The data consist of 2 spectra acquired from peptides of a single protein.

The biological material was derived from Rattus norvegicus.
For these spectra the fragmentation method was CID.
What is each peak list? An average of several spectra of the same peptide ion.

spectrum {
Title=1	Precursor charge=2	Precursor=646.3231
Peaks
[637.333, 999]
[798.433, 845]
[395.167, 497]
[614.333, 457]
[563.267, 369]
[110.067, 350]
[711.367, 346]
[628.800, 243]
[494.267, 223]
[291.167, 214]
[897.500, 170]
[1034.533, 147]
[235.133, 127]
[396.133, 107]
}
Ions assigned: 291.167 y3; 614.333 y6; 711.367 y7; 798.433 y8; 897.500 y9; 1034.533 y10; 395.167 b3; 563.267 b5-H2O; 637.333 p-H2O^2+
Best match: EQHVSPHSVSGK
Confidence: near certain
Close rivals: nothing close

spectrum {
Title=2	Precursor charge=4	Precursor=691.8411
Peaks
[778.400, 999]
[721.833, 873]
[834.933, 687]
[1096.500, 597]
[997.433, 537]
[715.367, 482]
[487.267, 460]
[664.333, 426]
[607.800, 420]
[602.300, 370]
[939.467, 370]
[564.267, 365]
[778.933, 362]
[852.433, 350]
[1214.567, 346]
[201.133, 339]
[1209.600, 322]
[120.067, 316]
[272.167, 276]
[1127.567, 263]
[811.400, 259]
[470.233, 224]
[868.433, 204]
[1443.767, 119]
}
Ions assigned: 272.167 y2; 487.267 y4; 602.300 y5; 715.367 y6; 852.433 y7; 939.467 y8; 470.233 y8^2+; 1127.567 y10; 564.267 y10^2+; 1214.567 y11; 607.800 y11^2+; 664.333 y12^2+; 721.833 y13^2+; 778.400 y14^2+; 834.933 y15^2+; 997.433 b9; 1096.500 b10; 1209.600 b11
Best match: FSSNDFLGEVLIDLSSTSHLDNTPR
Confidence: near certain
Close rivals: nothing close

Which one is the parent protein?
Protein piccolo (Pclo, Q9JKS6).